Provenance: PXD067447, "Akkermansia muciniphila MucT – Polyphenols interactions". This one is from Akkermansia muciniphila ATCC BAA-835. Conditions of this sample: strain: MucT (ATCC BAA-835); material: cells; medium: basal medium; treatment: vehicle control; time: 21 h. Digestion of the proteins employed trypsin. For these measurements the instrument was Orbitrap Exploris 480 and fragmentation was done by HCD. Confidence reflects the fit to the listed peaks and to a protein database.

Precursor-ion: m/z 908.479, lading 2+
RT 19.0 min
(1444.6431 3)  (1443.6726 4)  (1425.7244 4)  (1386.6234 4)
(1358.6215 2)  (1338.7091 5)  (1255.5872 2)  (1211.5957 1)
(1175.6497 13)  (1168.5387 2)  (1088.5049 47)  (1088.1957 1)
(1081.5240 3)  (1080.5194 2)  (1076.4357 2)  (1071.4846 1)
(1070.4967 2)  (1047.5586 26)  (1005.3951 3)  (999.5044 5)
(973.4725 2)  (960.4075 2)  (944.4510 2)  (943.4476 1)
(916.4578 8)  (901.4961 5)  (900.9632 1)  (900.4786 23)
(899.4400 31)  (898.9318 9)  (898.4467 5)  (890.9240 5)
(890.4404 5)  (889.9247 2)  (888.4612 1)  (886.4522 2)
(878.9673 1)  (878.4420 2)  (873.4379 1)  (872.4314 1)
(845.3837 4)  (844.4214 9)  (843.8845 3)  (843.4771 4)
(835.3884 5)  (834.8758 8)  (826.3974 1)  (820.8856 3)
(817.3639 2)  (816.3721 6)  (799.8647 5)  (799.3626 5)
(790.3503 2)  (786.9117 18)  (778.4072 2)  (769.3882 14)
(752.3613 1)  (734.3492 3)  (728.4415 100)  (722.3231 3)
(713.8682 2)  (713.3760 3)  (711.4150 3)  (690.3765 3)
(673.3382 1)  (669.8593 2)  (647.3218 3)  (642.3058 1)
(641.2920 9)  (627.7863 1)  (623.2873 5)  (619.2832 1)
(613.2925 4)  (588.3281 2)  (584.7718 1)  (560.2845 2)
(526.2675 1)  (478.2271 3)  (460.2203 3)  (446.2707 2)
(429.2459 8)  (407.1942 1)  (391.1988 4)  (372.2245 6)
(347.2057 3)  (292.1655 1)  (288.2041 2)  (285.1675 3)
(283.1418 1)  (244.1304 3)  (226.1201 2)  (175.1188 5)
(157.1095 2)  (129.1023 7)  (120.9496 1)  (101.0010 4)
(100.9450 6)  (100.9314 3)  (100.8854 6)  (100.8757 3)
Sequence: KDFSYKFGDPGKVTAR
P(correct): 99%
Chemical formula: C83H126N22O24; Calculated monoisotopic mass: 1814.9315 Da; Backbone bonds with an ion: 12 of 15; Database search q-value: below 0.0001; Protein: Peptidase M16 domain protein (Amuc_0576, B2UPD6); Protein positions: 474-489
Fragment matches: {"728.44": "y7", "1088.50": "b9", "899.44": "b7-NH3", "1047.56": "y10", "900.48": "y9", "786.91": "y14²⁺", "769.39": "b6", "1175.65": "y11", "844.42": "y15²⁺", "641.29": "b5", "429.25": "y4-NH3", "916.46": "b7", "1338.71": "y12", "898.45": "b7-H2O", "623.29": "b5-H2O", "175.12": "y1", "843.48": "y8", "613.29": "a5", "391.20": "b3", "478.23": "b4", "347.21": "y3", "713.38": "y13²⁺", "244.13": "b2", "460.22": "b4-H2O", "711.42": "y7-NH3", "588.33": "y11²⁺", "669.86": "y12²⁺", "446.27": "y4", "1070.50": "b9-H2O", "226.12": "b2-H2O", "973.47": "b8", "1168.54": "b10-NH3", "157.11": "y1-H2O", "778.41": "y14-NH3²⁺", "1071.48": "b9-NH3", "526.27": "int FSYK", "584.77": "b10-NH3²⁺", "888.46": "a7", "292.17": "int YK", "752.36": "b6-NH3"}
Another precursor seems to contribute: RQPFGGWNHSSMGPGAK, charge 2, m/z 907.43; its peaks: b2 285.17, y4 372.22, y6 560.28, y7 647.32, y8 734.35, b8 943.45